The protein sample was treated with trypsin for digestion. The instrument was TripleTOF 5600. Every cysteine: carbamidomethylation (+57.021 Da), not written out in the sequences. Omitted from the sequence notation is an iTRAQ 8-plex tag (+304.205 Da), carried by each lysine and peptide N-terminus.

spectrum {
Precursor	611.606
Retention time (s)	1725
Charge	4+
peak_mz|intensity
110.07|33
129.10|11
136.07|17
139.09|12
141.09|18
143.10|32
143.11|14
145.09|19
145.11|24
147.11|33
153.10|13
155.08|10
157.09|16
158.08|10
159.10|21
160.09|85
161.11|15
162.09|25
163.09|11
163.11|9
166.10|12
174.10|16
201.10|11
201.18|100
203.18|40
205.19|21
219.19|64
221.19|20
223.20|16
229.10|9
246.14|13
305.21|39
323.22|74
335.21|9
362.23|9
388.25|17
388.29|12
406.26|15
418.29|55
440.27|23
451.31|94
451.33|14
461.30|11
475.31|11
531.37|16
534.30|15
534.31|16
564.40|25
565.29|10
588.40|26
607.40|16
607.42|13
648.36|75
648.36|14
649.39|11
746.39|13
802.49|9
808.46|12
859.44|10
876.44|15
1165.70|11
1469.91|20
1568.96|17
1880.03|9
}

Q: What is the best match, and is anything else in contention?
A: ILGVDKNASEDEIK
Reliability: very strong, 99%

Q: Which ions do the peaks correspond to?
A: 451.31 (y1), 564.40 (y2), 808.46 (y4), 418.29 (b1), 531.37 (b2), 588.40 (b3), 802.49 (b5), 1880.03 (b12)

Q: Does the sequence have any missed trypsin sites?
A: Cleavage was missed after K6, for a total of 1.